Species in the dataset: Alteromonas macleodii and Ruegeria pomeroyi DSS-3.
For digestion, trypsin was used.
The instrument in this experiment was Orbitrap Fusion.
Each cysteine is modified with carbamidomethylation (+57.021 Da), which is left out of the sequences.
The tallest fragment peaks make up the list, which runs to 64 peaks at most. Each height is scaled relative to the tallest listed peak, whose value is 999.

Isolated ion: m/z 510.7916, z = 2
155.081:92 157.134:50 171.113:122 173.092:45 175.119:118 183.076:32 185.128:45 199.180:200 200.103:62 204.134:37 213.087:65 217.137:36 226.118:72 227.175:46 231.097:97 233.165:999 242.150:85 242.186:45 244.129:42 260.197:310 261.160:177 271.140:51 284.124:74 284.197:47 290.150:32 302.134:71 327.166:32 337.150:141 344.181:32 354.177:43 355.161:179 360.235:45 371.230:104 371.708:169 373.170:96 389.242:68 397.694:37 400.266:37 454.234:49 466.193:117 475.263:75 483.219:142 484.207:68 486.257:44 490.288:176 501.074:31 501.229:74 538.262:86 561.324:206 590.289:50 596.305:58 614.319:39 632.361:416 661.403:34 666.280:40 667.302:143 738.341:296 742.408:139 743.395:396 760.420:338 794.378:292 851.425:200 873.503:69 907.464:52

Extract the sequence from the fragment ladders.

The precursor sits at m/z 510.7916 with charge 2+, so the neutral mass is 1019.569 Da.

y ladder, read from the C-terminal end, beginning with water plus a proton (19.018):
y2 260.197: +241.179 = perhaps K + L/I (order unknown)
y3 389.242: +129.045 = E
y4 490.288: +101.046 = T
y5 561.324: +71.036 = A
y6 632.361: +71.037 = A
y7 760.420: +128.059 = Q
y8 873.503: +113.083 = L/I
Gap between the last y ion and the whole peptide (MH+): 147.07 = F

Result: FLQAATE(241.179 Da), incomplete where a mass is shown. Any L could be I.

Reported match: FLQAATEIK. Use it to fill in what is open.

IK accounts for the 241.179 gap (calc. 241.179).
Whole peptide: calculated 1019.565 Da, measured 1019.569.

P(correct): 0.99
Fragment annotation: int AT-H2O 155.081, int AT 173.092, int QA 200.103, int TE-H2O 213.087, int AAT-H2O 226.118, int TE 231.097, a2 233.165, int LQ 242.150, y2-H2O 242.186, int AAT 244.129, y2 260.197, b2 261.160, int QAA 271.140, int ATE-H2O 284.124, int ATE 302.134, int TEI 344.181, y3-H2O 371.230, y7-H2O 2+ 371.708, int AATE 373.170, y3 389.242, y4 490.288, y5 561.324, y6 632.361, y7-H2O 742.408, y7-NH3 743.395, y7 760.420, y8 873.503